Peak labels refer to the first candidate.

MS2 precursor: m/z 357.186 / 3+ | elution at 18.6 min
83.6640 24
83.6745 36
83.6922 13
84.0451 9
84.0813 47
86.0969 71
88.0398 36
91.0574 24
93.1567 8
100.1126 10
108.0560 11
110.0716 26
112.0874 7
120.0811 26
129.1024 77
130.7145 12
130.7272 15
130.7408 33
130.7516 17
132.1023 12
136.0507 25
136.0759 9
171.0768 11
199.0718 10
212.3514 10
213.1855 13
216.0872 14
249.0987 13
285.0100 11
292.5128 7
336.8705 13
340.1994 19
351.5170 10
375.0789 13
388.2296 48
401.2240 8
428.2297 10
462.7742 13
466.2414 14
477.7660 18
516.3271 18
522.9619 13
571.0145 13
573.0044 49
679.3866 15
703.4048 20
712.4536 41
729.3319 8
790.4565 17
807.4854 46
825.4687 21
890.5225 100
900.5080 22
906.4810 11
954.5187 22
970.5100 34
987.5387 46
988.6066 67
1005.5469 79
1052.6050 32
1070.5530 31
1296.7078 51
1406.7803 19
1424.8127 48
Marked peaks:
mz,ion
890.5225,y7-CH4SO
388.2296,y3
84.0813,K-NH3 immonium
807.4854,y6
88.0398,a1
954.5187,y7
340.1994,y5²⁺
516.3271,y4
477.7660,y7²⁺
790.4565,y6-NH3
679.3866,y5
351.5170,parent-NH3³⁺
199.0718,b2-CH4SO
136.0759,Y immonium
112.0874,R-NH3 immonium
Rank 1: DM[Oxidation]KYKNRV
ID confidence: 99%
PTMs: oxidation on M2; Bond coverage: 5 of 7

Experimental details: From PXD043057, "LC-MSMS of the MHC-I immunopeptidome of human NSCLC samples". Origin (species): Homo sapiens. Recorded for this sample: material: lung tumor tissue; clinical group: non-small cell lung carcinoma; extract: MHC class I immunoprecipitation (W6/32), eluted peptides. Keep in mind that nobody digested this sample with a protease before measuring it. Note that the instrument was orbitrap.